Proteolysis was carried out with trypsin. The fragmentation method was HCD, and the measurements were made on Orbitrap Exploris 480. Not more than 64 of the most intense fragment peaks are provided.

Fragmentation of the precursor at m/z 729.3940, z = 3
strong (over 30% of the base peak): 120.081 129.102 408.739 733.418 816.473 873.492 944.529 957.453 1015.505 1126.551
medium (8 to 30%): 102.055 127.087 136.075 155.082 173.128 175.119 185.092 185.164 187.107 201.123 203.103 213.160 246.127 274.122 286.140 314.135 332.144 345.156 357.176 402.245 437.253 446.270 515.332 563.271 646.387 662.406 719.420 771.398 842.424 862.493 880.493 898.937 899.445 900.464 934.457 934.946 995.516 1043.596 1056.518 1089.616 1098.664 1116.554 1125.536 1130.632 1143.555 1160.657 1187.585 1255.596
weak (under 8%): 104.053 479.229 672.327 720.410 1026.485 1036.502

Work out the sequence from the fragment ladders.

Neutral precursor mass: 2185.160 Da, from m/z 729.3940 at charge 3+.

Stepping through the y ions from the C-terminus, beginning from water plus a proton (19.018):
y1 175.119: +156.101 = R
y3 402.245: +227.126 = a gap that may be A + R, or L/I + N, or Q + V (this step gives no order)
y4 515.332: +113.087 = L/I
y5 662.406: +147.074 = F
y6 719.420: +57.014 = G
y7 816.473: +97.053 = P
y8 873.492: +57.019 = G
y9 944.529: +71.037 = A
y10 1043.596: +99.067 = V
y11 1130.632: +87.036 = S
Gap between the last y ion and the whole peptide (MH+): 1055.54 = a gap, left open

b series read N-terminus first; origin at a proton (1.007):
b? 672.327: +671.320 = a gap, left open
b? 771.398: +99.071 = V
b? 842.424: +71.026 = A
b? 957.453: +115.029 = D
b? 1056.518: +99.065 = V
b? 1143.555: +87.037 = S

So far the sequence reads [671.320 Da]VADVSVAGPGFL[227.126 Da]R, with masses in place of the unread parts. Leu and Ile weigh the same, so both are written L.

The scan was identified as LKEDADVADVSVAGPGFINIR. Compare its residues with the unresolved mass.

671.320 = LKEDAD (calculated 671.313)
227.126 = NI (calculated 227.127)
The whole peptide comes to 2185.138 Da, against 2185.160 measured.

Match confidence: fairly high
Peak assignments: E immonium (102.055), F immonium (120.081), internal GP-CO (127.087), internal GP (155.082), y(1) (175.119), internal VS (187.107), internal ADV (286.140), internal ADVA (357.176), y(3) (402.245), y(7)++ (408.739), y(8)++ (437.253), b(9)++ (479.229), y(4) (515.332), b(11)-H2O++ (563.271), y(5) (662.406), b(6) (672.327), y(6) (719.420), b(7) (771.398), y(7) (816.473), b(8) (842.424), y(8) (873.492), y(9) (944.529), b(9) (957.453), y(10) (1043.596), b(10) (1056.518), b(11)-H2O (1125.536), y(11) (1130.632), b(11) (1143.555)